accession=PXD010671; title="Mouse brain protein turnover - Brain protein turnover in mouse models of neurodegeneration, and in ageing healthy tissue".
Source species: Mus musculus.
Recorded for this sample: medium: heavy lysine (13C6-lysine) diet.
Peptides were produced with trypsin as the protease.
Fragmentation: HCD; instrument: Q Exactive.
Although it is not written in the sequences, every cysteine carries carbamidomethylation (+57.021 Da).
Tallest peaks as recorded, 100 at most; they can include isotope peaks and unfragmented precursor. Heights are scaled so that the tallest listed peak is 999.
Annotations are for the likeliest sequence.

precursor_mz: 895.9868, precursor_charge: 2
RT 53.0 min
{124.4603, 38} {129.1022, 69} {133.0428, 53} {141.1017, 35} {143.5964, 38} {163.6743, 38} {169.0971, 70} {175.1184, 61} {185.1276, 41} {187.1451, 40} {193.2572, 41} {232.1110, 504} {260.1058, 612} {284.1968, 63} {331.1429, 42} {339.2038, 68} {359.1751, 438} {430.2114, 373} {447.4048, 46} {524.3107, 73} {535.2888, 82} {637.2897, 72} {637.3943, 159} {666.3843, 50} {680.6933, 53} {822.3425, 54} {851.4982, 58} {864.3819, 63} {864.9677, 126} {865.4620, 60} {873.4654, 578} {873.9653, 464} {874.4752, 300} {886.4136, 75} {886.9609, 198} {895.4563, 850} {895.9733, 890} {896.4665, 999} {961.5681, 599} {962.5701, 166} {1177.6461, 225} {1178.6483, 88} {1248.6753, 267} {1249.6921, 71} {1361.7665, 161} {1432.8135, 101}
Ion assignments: 524.31 -> y5+, 637.39 -> y6+ +L, 961.57 -> y9+ +PNI, 1177.65 -> y11+ +TD, 1248.68 -> y12+ +A, 1361.77 -> y13+ +L, 1432.81 -> y14+ +A, 260.11 -> b2+ +CV, 359.18 -> b3+ +V, 430.21 -> b4+ +A, 133.04 -> a1+, 232.11 -> a2+, 185.13 -> internal AL, 284.20 -> internal VAL, 962.57 -> y9+ 13C, 1178.65 -> y11+ 13C
ID: CVVALATDPNILNLSGK(+6)
Chance of being right: 99%
PTMs: a heavy SILAC label on K17
Formula: C71[13C]6H133N21O25S
Share of listed intensity explained: 41%
Protein match: Dehydrogenase/reductase SDR family member 1 (Dhrs1, Q99L04)
Taxon: Mus musculus
Order not fixed by the main ion series: C1-V2, T7-D8, P9-I11, N13-K17